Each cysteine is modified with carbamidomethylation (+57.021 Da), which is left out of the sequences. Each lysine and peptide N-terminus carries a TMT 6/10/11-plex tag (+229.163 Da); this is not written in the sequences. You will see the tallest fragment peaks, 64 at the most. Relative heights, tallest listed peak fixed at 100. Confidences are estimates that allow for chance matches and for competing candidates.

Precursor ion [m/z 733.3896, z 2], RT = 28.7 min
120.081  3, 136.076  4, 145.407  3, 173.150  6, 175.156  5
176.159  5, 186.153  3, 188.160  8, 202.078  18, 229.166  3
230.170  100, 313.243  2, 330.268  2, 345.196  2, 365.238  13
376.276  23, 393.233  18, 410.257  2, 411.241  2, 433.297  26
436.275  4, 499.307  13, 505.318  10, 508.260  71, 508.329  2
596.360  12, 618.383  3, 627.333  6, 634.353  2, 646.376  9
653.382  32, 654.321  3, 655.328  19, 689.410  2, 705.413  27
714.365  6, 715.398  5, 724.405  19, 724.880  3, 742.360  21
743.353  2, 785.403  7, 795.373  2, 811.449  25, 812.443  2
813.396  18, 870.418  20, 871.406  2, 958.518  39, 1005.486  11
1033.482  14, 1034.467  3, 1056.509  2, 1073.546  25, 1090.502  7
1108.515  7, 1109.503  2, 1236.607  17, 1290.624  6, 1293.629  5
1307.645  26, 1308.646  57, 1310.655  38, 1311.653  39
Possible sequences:
1. YDFSAGYGK [99%]
Calculated monoisotopic mass: 1464.7655 Da; Matched intensity: 59%; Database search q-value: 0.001; Precursor neutral mass: 1464.765 Da; Order not fixed by the main ion series: none
Explained peaks:
m/z 376.276: y1 +K
m/z 433.297: y2 +G
m/z 596.360: y3 +Y
m/z 653.382: y4 +G
m/z 811.449: y6 +SA
m/z 958.518: y7 +F
m/z 1073.546: y8 +D
m/z 393.233: b1 +Y
m/z 508.260: b2 +D
m/z 655.328: b3 +F
m/z 742.360: b4 +S
m/z 813.396: b5 +A
m/z 870.418: b6 +G
m/z 1033.482: b7 +Y
m/z 1090.502: b8 +G
m/z 365.238: a1
m/z 627.333: a3
m/z 714.365: a4
m/z 785.403: a5
m/z 1005.486: a7
m/z 724.880: precursor-NH3 2+
m/z 120.081: imm. F
m/z 136.076: imm. Y
m/z 230.170: intact tag

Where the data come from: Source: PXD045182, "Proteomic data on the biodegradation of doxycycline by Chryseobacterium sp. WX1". Material from Chryseobacterium sp. P567 was analysed. Experimental condition: strain: WX1; material: cells; time: 24 h; medium: doxycycline degradation medium. The proteins were cleaved with trypsin. Instrument used: Orbitrap Exploris 480. Fragmentation used: HCD.